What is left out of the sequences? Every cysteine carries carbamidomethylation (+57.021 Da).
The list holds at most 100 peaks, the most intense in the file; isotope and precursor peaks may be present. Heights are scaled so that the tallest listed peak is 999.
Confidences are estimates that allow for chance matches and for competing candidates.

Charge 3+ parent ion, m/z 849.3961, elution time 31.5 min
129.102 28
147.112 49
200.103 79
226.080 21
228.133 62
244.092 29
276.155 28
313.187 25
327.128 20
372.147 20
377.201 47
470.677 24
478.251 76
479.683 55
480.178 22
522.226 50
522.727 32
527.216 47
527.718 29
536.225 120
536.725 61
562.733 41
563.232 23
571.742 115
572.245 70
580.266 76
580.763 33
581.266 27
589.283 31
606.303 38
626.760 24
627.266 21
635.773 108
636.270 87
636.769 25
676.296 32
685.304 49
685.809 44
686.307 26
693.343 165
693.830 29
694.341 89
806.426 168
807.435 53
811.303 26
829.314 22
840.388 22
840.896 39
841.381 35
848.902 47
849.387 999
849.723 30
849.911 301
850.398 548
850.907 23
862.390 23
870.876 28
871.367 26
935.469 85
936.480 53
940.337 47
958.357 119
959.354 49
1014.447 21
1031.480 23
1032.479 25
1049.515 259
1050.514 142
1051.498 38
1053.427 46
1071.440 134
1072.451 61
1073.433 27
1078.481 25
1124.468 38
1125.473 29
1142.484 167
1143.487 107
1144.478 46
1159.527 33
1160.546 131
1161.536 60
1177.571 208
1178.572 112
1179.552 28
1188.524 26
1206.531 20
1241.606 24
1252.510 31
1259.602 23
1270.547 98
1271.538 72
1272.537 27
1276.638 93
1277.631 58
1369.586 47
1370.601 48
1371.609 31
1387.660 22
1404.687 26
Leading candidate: ESQAHM[+15.9949]EELAQVQNELSQTTEK
Est. probability: 0.99
Other candidates: n/a
Theoretical neutral mass: 2545.1602 Da
Mass error: +2.5 ppm
Matched intensity: 59%
Cleavages seen: 15 of 21
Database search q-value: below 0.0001
From protein: Ribosome binding protein 1a (rrbp1a, A0A8D3ABA3)
Observed mass: 2545.166 Da
Order taken from the database: E1-E7
Peak identities:
  147.112 y1
  276.155 y2
  377.201 y3
  478.251 y4
  606.303 y5
  693.343 y6
  806.426 y7
  935.469 y8
  1049.515 y9
  1177.571 y10
  589.283 y10++
  1276.638 y11
  1404.687 y12
  829.314 b7
  958.357 b8
  479.683 b8++
  1071.440 b9
  536.225 b9++
  1142.484 b10
  571.742 b10++
  1270.547 b11
  635.773 b11++
  685.304 b12++
  870.876 b15++
  129.102 y1-H2O
  1032.479 y9-NH3
  1160.546 y10-NH3
  1259.602 y11-NH3
  1387.660 y12-NH3
  327.128 b3-H2O
  636.270 b6-CH4SO
  811.303 b7-H2O
  940.337 b8-H2O
  470.677 b8-H2O++
  1053.427 b9-H2O
  527.216 b9-H2O++
  1078.481 b10-CH4SO
  1124.468 b10-H2O
  562.733 b10-H2O++
  1206.531 b11-CH4SO
  626.760 b11-H2O++
  676.296 b12-H2O++
  200.103 int(QA)
  226.080 int(NE-H2O)
  228.133 int(QV)
  244.092 int(NE)
  313.187 int(LAQ)
  527.718 b9-H2O++ iso1
  536.725 b9++ iso1
  563.232 b10-H2O++ iso1
  572.245 b10++ iso1
  627.266 b11-H2O++ iso1
  685.809 b12++ iso1
  686.307 b12++ iso2
  694.341 y6 iso1
  807.435 y7 iso1
  936.480 y8 iso1
  959.354 b8 iso1
  1050.514 y9 iso1
  1072.451 b9 iso1
  1125.473 b10-H2O iso1
  1143.487 b10 iso1
  1178.572 y10 iso1
  1277.631 y11 iso1

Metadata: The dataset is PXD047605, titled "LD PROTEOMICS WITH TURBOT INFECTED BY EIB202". The sample comes from Scophthalmus maximus. Experimental condition: material: liver lipid droplets; time: 48 hours post-injection; treatment: PBS injection (control). Peptides were produced with trypsin as the protease. Fragmentation by HCD; spectra measured on Q Exactive HF.